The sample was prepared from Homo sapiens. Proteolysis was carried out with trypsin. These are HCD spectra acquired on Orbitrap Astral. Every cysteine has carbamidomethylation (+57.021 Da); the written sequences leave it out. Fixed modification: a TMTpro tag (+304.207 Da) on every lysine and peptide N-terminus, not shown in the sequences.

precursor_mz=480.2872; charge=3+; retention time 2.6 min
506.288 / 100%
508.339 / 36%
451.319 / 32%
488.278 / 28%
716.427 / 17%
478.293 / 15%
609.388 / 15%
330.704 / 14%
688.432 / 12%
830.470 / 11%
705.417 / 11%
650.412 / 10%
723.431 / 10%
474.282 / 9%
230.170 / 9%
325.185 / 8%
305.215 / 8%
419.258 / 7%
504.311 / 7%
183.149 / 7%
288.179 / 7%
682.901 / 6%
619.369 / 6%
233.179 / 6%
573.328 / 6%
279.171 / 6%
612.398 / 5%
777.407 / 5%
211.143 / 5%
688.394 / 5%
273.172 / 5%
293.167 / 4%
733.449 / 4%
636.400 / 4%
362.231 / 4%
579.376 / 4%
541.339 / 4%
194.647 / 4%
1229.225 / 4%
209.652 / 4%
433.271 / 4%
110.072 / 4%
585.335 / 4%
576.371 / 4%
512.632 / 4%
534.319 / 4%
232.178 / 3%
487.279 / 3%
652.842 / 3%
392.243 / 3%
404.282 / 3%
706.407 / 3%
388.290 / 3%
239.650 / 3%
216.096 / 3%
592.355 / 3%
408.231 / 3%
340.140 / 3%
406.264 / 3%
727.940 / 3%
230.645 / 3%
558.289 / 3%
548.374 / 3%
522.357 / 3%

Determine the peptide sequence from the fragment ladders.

The 3+ precursor ion, m/z 480.2872, has neutral mass 1437.840 Da.

y-ion series, C-terminus onward, starting at 19.018 (water plus a proton):
y1 451.319: +432.301 = K(+304.21)
y2 508.339: +57.020 = G
y3 609.388: +101.049 = T
y4 723.431: +114.043 = N
The gap from the last y ion to the whole peptide (MH+) is 715.42, which corresponds to residues left unassigned

The b ladder begins at 1.007 (a proton) and is read from the N-terminus:
b1 362.231: +361.224 = G with the terminal +304.21
b2 419.258: +57.027 = G
b3 506.288: +87.030 = S
b5 716.427: +210.139 = perhaps L/I + P (order unknown)
b6 830.470: +114.043 = N
From the end of the b ladder to the whole peptide (MH+, less water): 590.37 = residues left unassigned

Sequence with mass gaps: GGS{210.139}NTGK.

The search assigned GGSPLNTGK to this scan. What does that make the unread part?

Gap 210.139 -> PL (210.137)
Its calculated mass is 1437.844 Da, and the precursor gives 1437.840.

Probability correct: 99%
Fragment ions: b3 506.288, y2 508.339, y1 451.319, b3-H2O 488.278, b5 716.427, a3 478.293, y3 609.388, a5 688.432, b6 830.470, y4-H2O 705.417, y4 723.431, p-H2O+++ 474.282, internal-PLN 325.185, cleaved tag 305.215, b2 419.258, internal-PL-CO 183.149, internal-PL 211.143, b1 362.231, b4-H2O 585.335, y4-NH3 706.407, internal-NT 216.096, y3-NH3 592.355